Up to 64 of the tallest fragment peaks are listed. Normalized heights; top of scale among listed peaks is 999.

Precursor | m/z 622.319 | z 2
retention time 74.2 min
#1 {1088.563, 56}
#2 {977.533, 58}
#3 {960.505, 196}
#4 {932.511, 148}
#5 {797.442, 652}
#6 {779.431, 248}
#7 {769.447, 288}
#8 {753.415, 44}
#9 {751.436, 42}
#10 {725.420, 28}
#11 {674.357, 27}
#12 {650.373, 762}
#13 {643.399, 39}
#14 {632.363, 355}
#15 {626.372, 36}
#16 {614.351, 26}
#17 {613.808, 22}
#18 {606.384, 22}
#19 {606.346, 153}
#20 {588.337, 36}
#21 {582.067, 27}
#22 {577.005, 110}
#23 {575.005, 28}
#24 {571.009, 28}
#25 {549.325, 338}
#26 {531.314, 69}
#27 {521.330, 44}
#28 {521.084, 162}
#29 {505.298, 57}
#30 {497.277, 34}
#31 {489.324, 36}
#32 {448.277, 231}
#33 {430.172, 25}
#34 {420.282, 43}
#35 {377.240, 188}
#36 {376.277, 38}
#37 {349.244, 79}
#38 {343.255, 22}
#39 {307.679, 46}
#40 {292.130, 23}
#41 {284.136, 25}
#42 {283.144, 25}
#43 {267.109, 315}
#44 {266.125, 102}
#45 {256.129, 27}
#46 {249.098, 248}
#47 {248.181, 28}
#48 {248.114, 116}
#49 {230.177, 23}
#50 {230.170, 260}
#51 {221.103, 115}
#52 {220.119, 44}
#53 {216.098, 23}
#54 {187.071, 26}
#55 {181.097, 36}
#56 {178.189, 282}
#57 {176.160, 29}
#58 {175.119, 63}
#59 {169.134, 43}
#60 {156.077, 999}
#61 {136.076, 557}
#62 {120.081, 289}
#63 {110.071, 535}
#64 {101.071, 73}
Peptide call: [+229.1629]-FATTFYQH (very high)
Mods: a TMT 6/10/11-plex tag on the N-terminus | Intensity explained: 76% | Backbone bonds with an ion: 7 of 7 | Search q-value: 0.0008 | Protein match: Antithrombin-III (SERPINC1, P01008) | Location: 90-97 | Organism: Homo sapiens | Observed mass: 1242.623 Da
What each peak is:
156.077  y1 +H
284.136  y2 +Q
377.240  b1 +[+229.1629]-F
448.277  b2 +A
549.325  b3 +T
650.373  b4 +T
797.442  b5 +F
960.505  b6 +Y
1088.563  b7 +Q
266.125  y2-H2O
267.109  y2-NH3
430.172  y3-NH3
531.314  b3-H2O
632.363  b4-H2O
779.431  b5-H2O
349.244  a1
420.282  a2
521.330  a3
769.447  a5
932.511  a6
613.808  parent-NH3++
292.130  internal YQ
101.071  imm. Q
110.071  imm. H
120.081  imm. F
136.076  imm. Y
230.170  cleaved tag

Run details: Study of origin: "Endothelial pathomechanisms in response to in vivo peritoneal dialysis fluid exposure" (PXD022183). Source organism: Homo sapiens. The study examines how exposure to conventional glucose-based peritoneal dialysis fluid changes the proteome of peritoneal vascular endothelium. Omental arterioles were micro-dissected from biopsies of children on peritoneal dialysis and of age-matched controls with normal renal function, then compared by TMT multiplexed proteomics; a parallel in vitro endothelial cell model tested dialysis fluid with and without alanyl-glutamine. Enzymatic digestion was performed using trypsin. MS instrument: Q Exactive | fragmentation: HCD.